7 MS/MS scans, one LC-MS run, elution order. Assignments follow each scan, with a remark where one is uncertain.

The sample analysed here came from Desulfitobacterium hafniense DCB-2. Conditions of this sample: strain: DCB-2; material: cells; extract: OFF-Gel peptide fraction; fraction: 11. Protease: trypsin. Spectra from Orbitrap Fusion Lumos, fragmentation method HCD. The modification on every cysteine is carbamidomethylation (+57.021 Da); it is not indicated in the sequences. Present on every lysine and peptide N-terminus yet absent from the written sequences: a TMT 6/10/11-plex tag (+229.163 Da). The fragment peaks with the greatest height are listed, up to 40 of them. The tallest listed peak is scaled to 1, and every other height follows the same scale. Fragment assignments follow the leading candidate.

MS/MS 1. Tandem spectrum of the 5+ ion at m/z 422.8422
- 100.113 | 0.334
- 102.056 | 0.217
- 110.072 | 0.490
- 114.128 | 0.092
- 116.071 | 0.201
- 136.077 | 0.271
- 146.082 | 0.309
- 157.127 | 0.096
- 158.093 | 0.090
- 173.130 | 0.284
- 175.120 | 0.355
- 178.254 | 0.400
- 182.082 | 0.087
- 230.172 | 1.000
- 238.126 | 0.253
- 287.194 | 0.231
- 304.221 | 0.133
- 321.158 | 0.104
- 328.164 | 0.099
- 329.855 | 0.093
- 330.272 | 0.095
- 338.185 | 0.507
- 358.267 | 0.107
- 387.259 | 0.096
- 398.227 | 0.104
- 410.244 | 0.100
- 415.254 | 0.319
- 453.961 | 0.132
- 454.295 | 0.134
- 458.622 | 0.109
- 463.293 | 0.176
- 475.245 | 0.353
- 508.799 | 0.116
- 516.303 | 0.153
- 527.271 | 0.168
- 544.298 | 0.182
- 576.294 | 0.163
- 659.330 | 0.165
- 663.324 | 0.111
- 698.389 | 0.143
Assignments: y1 +R 175.120, y2 +Y 338.185, y3 +H 475.245, y3^2 238.126, y4 +T 576.294, b1 +G 287.194, b2 +Q 415.254, b3 +E 544.298, b6^3 +EKK 463.293, y1-NH3 158.093, y2-NH3 321.158, y5-CH4SO 659.330, b2-NH3 398.227, b3-NH3 527.271, a2 387.259, a3 516.303, imm E 102.056, imm H 110.072, imm Y 136.077, tag ion 230.172
Proposed sequence: GQEEKKM(ox)THYR (95%)
Chemical formula: C83[13C]12H155N22[15N]3O26S
Calculated mass: 2109.1609 Da
Protein's organism: Desulfitobacterium hafniense

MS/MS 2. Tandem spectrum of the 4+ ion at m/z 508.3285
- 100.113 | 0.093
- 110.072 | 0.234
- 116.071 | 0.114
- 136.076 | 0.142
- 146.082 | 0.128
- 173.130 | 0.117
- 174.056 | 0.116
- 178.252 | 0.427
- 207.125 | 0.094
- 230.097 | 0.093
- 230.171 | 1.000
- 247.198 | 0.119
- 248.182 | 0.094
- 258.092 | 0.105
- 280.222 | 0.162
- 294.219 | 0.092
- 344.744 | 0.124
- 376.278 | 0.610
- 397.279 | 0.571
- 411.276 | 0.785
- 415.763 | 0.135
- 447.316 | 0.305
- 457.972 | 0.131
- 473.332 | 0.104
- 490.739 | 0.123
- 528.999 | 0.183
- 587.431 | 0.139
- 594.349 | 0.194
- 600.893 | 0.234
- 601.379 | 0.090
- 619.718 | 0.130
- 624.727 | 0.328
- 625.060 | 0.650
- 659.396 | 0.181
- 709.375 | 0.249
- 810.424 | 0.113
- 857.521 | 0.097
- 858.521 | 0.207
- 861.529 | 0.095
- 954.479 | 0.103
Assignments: y1 +K 376.278, y2 +A 447.316, y4 +PD 659.396, b1 +K 587.431, b1^2 294.219, b6^3 457.972, tag ion 230.171
Proposed sequence: KAIKENPDAK (65%)

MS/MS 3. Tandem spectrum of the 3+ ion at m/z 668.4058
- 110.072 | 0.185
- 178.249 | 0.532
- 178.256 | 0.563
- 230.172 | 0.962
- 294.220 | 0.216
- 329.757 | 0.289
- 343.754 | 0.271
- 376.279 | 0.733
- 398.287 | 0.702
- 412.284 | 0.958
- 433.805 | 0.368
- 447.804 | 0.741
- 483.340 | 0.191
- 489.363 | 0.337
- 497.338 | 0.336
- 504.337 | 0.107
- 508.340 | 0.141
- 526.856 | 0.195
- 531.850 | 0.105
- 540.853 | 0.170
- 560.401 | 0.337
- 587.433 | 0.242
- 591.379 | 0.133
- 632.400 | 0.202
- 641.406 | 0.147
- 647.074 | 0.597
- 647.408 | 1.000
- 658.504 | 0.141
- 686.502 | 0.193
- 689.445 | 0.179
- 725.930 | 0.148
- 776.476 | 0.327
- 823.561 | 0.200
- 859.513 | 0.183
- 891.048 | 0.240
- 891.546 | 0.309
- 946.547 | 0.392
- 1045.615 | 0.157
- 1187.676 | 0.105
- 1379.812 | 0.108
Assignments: y1 +K 376.279, y2 +L 489.363, y3 +A 560.401, y4 +E 689.445, y5 +S 776.476, b1 +K 587.433, b1^2 294.220, b2 +V 686.502, b2^2 343.754, b3 +H 823.561, b3^2 412.284, b4^2 +A 447.804, b5^2 +V 497.338, b6^2 +S 540.853, y6-CH4SO 859.513, y7-CH4SO 946.547, y8-CH4SO 1045.615, b6-H2O^2 531.850, b9-CH4SO 1379.812, a2 658.504, prec-CH4SO^3 647.074, imm H 110.072, tag ion 230.172, prec-CH4SO^3+i 647.408
Proposed sequence: KVHAVSM(ox)SEALK (99%)
Chemical formula: C80[13C]12H158N19[15N]3O24S
Calculated mass: 2002.1854 Da
Protein's organism: Desulfitobacterium hafniense

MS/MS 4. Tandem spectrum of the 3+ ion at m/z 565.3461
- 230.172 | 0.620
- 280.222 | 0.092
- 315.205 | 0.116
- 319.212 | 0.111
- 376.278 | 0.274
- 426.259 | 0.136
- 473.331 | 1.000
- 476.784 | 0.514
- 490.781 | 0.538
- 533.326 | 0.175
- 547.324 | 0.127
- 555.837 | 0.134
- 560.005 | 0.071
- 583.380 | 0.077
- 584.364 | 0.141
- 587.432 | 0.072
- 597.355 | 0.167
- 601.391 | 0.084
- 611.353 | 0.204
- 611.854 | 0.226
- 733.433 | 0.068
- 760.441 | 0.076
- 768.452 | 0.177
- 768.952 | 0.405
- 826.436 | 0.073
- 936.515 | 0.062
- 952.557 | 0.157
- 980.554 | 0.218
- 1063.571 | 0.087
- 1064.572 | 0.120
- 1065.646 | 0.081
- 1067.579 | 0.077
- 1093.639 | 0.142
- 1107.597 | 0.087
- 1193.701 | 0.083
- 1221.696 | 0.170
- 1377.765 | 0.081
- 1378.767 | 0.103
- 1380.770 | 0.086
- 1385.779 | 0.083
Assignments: none
Proposed sequence: none found

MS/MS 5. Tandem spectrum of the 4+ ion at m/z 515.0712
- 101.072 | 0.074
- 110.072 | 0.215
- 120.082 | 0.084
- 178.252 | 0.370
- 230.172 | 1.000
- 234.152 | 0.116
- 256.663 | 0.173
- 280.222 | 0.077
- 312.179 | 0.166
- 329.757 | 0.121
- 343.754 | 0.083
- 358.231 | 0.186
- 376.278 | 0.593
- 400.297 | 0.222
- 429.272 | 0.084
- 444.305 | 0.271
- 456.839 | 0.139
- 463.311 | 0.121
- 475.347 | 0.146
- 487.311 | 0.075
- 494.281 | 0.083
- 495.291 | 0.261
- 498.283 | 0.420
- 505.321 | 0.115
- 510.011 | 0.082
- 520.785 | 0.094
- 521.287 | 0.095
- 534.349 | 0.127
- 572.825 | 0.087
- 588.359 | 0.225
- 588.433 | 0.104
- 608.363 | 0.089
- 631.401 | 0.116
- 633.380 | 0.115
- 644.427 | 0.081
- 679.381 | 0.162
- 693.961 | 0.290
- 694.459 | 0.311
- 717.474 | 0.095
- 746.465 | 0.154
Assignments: y1 +K 376.278, y2 +V 475.347, y3 +L 588.433, y4 +E 717.474, y7^2 +NKV 644.427, b1 +Q 358.231, b2 +H 495.291, b3^2 +Q 312.179, imm Q 101.072, imm H 110.072, imm F 120.082, tag ion 230.172
Proposed sequence: QHQFNKVELVK (99%)
Chemical formula: C86[13C]12H160N21[15N]3O23
Calculated mass: 2056.2402 Da
Protein's organism: Desulfitobacterium hafniense

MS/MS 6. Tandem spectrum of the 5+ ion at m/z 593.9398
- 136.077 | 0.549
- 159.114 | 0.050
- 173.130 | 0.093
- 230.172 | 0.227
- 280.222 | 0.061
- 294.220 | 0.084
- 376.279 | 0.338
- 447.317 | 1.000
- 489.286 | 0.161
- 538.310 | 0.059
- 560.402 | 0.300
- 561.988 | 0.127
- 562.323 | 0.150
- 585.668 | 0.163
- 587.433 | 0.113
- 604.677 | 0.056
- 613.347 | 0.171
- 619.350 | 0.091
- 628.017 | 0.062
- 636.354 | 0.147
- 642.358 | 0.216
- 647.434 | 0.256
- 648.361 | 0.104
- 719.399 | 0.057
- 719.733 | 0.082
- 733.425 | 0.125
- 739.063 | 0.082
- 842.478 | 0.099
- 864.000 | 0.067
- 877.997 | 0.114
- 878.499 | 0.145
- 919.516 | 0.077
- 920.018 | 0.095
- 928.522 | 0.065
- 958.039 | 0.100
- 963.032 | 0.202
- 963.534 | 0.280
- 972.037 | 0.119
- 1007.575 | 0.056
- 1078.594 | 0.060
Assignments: y1 +K 376.279, y2 +A 447.317, y3 +I 560.402, y4 +S 647.434, b1 +K 587.433, b1^2 294.220, b8^2 733.425, b8^3 489.286, b9^3 +F 538.310, b10^2 +A 842.478, b10^3 561.988, b11^2 +A 877.997, b11^3 585.668, b12^2 +T 928.522, b12^3 619.350, b13^2 +S 972.037, b13^3 648.361, b15^2 +VN 1078.594, b15^3 719.399, b12-H2O^2 919.516, b13-H2O^2 963.032, b13-NH3^2 963.534, imm Y 136.077, tag ion 230.172, b10^3+i 562.323, b15^3+i 719.733, b11^2+i 878.499, b12-H2O^2+i 920.018
Proposed sequence: KPFHERPDFAATSVNYSIAK (99%)
Chemical formula: C128[13C]12H216N31[15N]3O36
Calculated mass: 2964.6430 Da
Protein's organism: Desulfitobacterium hafniense

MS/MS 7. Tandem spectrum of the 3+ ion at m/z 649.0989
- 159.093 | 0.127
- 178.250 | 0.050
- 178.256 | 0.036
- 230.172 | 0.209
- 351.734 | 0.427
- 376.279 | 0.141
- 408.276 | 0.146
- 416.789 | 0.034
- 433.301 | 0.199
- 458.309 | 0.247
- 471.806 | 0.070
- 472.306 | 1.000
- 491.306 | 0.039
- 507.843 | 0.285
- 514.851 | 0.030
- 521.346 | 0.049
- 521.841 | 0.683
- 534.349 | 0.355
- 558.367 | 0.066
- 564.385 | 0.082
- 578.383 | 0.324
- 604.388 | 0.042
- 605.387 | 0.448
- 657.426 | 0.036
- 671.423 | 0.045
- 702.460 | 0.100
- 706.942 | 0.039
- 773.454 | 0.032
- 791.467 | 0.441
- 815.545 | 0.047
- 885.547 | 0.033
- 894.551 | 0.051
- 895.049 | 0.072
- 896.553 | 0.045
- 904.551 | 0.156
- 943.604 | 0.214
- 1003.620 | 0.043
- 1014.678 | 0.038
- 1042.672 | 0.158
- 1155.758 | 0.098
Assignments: y1 +K 376.279, y2 +D 491.306, y3 +I 604.388, b5^2 514.851, b6^2 +S 558.367, y10-NH3^2 671.423, tag ion 230.172
Proposed sequence: KVLTQSILIDK (75%)